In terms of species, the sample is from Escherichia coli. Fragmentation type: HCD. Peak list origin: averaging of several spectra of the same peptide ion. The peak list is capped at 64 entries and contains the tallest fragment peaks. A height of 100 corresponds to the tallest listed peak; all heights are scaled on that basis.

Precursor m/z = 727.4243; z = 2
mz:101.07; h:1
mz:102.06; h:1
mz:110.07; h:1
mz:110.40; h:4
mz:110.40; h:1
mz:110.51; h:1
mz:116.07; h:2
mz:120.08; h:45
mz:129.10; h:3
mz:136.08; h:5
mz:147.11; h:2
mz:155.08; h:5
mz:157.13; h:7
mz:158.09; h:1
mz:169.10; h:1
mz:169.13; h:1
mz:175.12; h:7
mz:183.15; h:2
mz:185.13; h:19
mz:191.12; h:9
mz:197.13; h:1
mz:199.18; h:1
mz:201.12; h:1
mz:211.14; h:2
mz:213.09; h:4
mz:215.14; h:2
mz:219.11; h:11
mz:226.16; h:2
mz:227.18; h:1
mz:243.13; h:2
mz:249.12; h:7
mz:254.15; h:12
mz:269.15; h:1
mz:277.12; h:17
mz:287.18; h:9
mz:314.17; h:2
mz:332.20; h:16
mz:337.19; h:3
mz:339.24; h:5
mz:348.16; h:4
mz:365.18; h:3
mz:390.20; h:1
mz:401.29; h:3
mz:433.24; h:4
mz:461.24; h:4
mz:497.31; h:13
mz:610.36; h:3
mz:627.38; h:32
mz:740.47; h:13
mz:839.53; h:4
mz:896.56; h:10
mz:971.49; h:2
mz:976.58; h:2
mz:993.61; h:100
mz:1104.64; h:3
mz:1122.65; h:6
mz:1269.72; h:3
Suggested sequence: LAFEPGVIPELLR
Match confidence: 99%
PTMs: none
Elemental formula: C69H112N16O18
Theoretical neutral mass: 1452.8341 Da
Bond coverage: 9 of 12
Peak identities:
y9 993.61
imm. F 120.08
y5 627.38
b2 185.13
int(FE) 277.12
b3 332.20
y9++ 497.31
y6 740.47
int(PGV) 254.15
int(AF) 219.11
y8 896.56
int(AF-CO) 191.12
a2 157.13
y1 175.12
int(FE-CO) 249.12
y10 1122.65
int(PG) 155.08
a4 433.24
b4 461.24
int(AFE) 348.16
y7 839.53
y11 1269.72
y3 401.29
y5-NH3 610.36
y10-H2O 1104.64
int(EL) 243.13
y9-NH3 976.58
int(EL-CO) 215.14
int(IP) 211.14
int(IP-CO) 183.15
imm. E 102.06
int(LL-CO) 199.18
int(LL) 227.18
y1-NH3 158.09